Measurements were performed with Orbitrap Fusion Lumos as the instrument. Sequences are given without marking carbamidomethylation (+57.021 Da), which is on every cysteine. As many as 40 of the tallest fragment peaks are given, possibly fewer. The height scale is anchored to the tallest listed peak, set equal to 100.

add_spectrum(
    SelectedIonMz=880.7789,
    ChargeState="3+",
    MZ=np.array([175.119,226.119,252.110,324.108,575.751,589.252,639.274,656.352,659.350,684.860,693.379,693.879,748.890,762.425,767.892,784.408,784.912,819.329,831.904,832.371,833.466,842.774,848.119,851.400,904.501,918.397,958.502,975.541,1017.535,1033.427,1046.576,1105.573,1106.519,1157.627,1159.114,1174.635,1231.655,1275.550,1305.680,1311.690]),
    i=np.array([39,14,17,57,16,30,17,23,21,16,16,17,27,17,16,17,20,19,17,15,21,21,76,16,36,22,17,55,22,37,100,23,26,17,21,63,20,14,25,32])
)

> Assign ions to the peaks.
175.12 = y1; 762.43 = y6; 833.47 = y7; 904.50 = y8; 975.54 = y9; 1046.58 = y10; 1174.64 = y11; 1311.69 = y12; 656.35 = y12^2+; 784.41 = y14^2+; 1017.54 = y18^2+; 1159.11 = y21^2+; 324.11 = b2; 832.37 = b7; 958.50 = y9-17; 589.25 = b5-18; 1231.66 = b11-98; 684.86 = b12-98^2+; 748.89 = b13-98^2+; 848.12 = prec-98^3+; 226.12 = int(PQ); 784.91 = y14^2+ M+1

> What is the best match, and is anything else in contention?
#1 RS[+79.9663]PVSPQLQQQHQAAAAAFLQQR (prob. 85%)
#2 RSPVS[+79.9663]PQLQQQHQAAAAAFLQQR (prob. 15%)

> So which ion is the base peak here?
The ion y10 accounts for m/z 1046.576: the last 10 residues (AAAAAFLQQR), charge 1+.

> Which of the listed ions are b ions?
b2 and b7.

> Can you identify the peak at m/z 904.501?
At m/z 904.501 the ion is y8, which denotes the last 8 residues (AAAFLQQR), charge 1+.